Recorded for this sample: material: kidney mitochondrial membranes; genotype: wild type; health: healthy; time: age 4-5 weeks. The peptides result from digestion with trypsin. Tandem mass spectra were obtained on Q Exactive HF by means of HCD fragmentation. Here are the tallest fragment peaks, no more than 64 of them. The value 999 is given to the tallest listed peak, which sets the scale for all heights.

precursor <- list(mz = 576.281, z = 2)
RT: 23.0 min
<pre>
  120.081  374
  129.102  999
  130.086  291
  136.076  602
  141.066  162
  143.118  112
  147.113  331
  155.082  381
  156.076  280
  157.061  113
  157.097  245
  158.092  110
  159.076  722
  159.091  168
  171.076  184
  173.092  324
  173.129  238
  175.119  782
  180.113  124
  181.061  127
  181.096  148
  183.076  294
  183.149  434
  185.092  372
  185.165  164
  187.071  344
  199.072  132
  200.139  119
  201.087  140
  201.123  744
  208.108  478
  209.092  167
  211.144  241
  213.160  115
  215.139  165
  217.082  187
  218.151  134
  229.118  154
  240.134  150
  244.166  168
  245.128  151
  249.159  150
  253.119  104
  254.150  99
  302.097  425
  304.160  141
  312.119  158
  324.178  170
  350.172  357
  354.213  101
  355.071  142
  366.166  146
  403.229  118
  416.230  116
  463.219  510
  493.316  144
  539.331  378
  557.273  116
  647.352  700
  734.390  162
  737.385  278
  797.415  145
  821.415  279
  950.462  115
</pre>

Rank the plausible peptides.
DADIEDFKAK
Certainty: very strong, 99%

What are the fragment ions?
147.113 -> y1 +K | 218.151 -> y2 +A | 493.316 -> y4 +FK | 737.385 -> y6 +ED | 187.071 -> b2 +DA | 302.097 -> b3 +D | 129.102 -> y1-H2O | 130.086 -> y1-NH3 | 200.139 -> y2-H2O | 201.123 -> y2-NH3 | 159.076 -> a2 | 120.081 -> immonium F